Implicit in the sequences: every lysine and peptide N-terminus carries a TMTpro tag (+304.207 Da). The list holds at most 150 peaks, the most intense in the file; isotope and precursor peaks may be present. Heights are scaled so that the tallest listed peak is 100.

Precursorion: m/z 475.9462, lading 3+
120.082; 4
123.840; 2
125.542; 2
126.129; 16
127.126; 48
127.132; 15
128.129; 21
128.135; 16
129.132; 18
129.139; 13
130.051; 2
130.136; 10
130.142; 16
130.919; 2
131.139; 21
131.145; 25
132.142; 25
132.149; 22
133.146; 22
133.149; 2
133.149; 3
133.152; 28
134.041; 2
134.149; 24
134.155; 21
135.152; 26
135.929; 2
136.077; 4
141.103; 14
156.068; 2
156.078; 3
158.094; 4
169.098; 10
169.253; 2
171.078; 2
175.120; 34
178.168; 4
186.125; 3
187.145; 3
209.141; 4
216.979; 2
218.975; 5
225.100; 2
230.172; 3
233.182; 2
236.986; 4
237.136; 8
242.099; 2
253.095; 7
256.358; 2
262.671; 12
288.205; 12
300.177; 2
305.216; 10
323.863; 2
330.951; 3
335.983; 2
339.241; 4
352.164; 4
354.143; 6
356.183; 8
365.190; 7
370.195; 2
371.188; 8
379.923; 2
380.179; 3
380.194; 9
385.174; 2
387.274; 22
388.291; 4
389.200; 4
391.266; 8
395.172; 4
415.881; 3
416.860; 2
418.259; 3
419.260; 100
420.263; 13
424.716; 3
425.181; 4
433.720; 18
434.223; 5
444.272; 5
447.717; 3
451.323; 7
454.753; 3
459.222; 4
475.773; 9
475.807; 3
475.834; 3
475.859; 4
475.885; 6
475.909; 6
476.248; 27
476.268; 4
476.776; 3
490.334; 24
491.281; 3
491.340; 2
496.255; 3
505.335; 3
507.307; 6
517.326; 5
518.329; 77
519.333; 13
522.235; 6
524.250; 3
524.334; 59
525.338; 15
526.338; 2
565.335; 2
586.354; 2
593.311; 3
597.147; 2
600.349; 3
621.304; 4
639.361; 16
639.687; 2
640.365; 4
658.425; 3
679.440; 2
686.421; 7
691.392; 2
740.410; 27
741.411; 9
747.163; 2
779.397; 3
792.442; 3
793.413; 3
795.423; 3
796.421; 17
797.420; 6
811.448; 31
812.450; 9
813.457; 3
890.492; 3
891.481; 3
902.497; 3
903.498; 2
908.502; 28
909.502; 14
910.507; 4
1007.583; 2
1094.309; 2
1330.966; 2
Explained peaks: [(175.120, "y1"), (288.205, "y2"), (387.274, "y3"), (524.334, "y4"), (262.671, "y4++"), (639.361, "y5"), (740.410, "y6"), (811.448, "y7"), (908.502, "y8"), (454.753, "y8++"), (419.260, "b1"), (518.329, "b2"), (686.421, "b4"), (902.497, "b6"), (158.094, "y1-NH3"), (507.307, "y4-NH3"), (890.492, "y8-H2O"), (891.481, "y8-NH3"), (391.266, "a1"), (490.334, "a2"), (658.425, "a4"), (141.103, "PA-CO internal"), (169.098, "PA internal"), (209.141, "HV-CO internal"), (225.100, "DH-CO internal"), (237.136, "HV internal"), (253.095, "DH internal"), (352.164, "DHV internal"), (354.143, "TDH internal"), (385.174, "PATD internal"), (425.181, "ATDH internal"), (522.235, "PATDH internal"), (621.304, "PATDHV internal"), (305.216, "cleaved tag"), (126.129, "reporter"), (127.126, "reporter"), (127.132, "reporter"), (128.129, "reporter"), (128.135, "reporter"), (129.132, "reporter"), (129.139, "reporter"), (130.136, "reporter"), (130.142, "reporter"), (131.139, "reporter"), (131.145, "reporter"), (132.142, "reporter"), (132.149, "reporter"), (133.146, "reporter"), (133.149, "reporter"), (133.149, "reporter"), (133.152, "reporter"), (134.149, "reporter"), (134.155, "reporter"), (135.152, "reporter"), (420.263, "b1 isotope"), (491.340, "a2 isotope"), (519.333, "b2 isotope"), (525.338, "y4 isotope"), (526.338, "y4 2nd isotope"), (640.365, "y5 isotope"), (741.411, "y6 isotope"), (812.450, "y7 isotope"), (813.457, "y7 2nd isotope"), (903.498, "b6 isotope"), (909.502, "y8 isotope"), (910.507, "y8 2nd isotope")]
Shortlist:
1) NVPATDHVIR, confident, 99%
Molecular formula: C56[13C]7H105N17[15N]2O18 | Precursor mass error: +7.5 ppm | Protein match: Pro-neuregulin-2, membrane-bound isoform (Nrg2, P56974)

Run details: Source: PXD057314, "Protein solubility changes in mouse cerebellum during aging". The sample derives from Mus musculus. Sample details: run type: fraction series; material: cerebellum; fraction: 54. The peptides result from digestion with trypsin. Instrument used: Orbitrap Exploris 480. Fragmentation used: HCD.